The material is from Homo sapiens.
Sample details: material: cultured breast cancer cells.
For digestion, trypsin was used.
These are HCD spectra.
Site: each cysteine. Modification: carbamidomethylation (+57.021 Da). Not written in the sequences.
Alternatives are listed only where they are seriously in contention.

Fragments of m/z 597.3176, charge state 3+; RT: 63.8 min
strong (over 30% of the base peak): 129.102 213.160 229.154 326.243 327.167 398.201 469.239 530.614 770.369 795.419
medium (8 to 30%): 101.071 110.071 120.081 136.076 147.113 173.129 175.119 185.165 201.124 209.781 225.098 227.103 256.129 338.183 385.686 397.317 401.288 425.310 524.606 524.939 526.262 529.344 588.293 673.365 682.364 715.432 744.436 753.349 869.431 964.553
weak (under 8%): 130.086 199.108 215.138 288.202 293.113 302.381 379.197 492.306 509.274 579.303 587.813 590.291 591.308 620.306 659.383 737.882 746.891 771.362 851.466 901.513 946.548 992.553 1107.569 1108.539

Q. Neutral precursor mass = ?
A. M = (m/z − 1.00728) × 3 = 1788.931 Da.

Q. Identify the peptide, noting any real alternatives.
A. LSPEQKDTFSQQILR (very high)

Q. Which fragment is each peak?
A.
175.119,y1
288.202,y2
401.288,y3
529.344,y4
744.436,y6
992.553,y8
1107.569,y9
682.364,y11^2
746.891,y12^2
795.419,y13^2
530.614,y13^3
201.124,b2
673.365,y11-18^2
737.882,y12-18^2
173.129,a2
101.071,Imm-Q
120.081,Imm-F